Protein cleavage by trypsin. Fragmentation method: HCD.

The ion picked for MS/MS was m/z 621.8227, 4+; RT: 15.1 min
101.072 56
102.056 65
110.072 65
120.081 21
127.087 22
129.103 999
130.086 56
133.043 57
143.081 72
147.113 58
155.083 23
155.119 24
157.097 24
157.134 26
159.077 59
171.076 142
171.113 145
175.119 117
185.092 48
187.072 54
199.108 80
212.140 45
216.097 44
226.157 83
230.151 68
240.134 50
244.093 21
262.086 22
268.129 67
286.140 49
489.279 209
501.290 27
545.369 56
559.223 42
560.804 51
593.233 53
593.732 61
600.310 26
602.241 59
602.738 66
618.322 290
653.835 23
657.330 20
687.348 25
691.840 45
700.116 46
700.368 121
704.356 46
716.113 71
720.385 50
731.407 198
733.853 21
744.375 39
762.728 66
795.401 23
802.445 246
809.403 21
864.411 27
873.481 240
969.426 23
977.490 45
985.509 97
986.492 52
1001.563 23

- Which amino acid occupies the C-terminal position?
  R = arginine.

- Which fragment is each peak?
  * 175.12 = y_1+ +R
* 489.28 = y_4+ +SQV
* 618.32 = y_5+ +E
* 731.41 = y_6+ +L
* 802.45 = y_7+ +A
* 873.48 = y_8+ +A
* 1001.56 = y_9+ +K
* 501.29 = y_9++
* 687.35 = y_13++
* 744.38 = y_14++ +N
* 985.51 = y_18++
* 657.33 = y_18+++
* 762.73 = y_21+++ +STK
* 199.11 = b_2+ +TP
* 286.14 = b_3+ +S
* 600.31 = y_5-H2O+
* 864.41 = y_16-NH3++
* 268.13 = b_3-H2O+
* 171.11 = a_2+
* 244.09 = int(EGG)
* 101.07 = imm Q
* 102.06 = imm E

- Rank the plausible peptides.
  TPSTKPKQENEGGEKAALESQVR
Confidence in the match: 99%